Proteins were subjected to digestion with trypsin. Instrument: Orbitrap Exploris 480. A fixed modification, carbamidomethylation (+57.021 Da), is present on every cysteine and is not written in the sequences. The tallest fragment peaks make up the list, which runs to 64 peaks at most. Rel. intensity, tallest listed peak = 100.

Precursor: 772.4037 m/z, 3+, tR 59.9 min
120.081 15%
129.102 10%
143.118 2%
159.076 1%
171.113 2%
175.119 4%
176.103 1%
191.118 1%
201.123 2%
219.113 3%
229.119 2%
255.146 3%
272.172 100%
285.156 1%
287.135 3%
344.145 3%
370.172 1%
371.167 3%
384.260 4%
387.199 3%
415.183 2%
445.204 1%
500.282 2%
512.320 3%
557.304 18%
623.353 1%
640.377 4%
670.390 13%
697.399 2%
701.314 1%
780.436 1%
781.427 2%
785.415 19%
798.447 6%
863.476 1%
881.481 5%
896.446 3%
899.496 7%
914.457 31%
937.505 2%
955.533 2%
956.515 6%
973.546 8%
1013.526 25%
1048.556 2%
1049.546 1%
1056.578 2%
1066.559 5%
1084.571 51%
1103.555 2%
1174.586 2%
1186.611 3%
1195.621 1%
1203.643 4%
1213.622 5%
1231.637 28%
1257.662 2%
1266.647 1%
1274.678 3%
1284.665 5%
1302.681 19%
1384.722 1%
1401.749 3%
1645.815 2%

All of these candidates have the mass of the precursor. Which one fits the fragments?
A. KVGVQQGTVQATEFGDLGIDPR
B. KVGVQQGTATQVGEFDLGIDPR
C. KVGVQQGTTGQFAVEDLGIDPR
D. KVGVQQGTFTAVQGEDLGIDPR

KVGVQQGTTGQFAVEDLGIDPR, labeled C.

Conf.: 0.99
Fragment ions:
- y1, 175.119
- y2, 272.172
- y3, 387.199
- y4, 500.282
- y5, 557.304
- y6, 670.390
- y7, 785.415
- y8, 914.457
- y9, 1013.526
- b4, 384.260
- b5, 512.320
- b6, 640.377
- b7, 697.399
- b8, 798.447
- b9, 899.496
- b10, 956.515
- b11, 1084.571
- b12, 1231.637
- b13, 1302.681
- b14, 1401.749
- b16, 1645.815
- y2-NH3, 255.146
- y3-NH3, 370.172
- y8-H2O, 896.446
- b6-NH3, 623.353
- b8-H2O, 780.436
- b8-NH3, 781.427
- b9-H2O, 881.481
- b11-H2O, 1066.559
- b12-H2O, 1213.622
- b13-H2O, 1284.665
- b14-NH3, 1384.722
- a11, 1056.578
- a12, 1203.643
- a13, 1274.678
- internal-AV-CO, 143.118
- internal-GT, 159.076
- internal-AV, 171.113
- internal-FA-CO, 191.118
- internal-VE-CO, 201.123
- internal-FA, 219.113
- internal-VE, 229.119
- internal-GVQ, 285.156
- internal-QGT, 287.135
- internal-VED, 344.145
- internal-AVED, 415.183
- immonium F, 120.081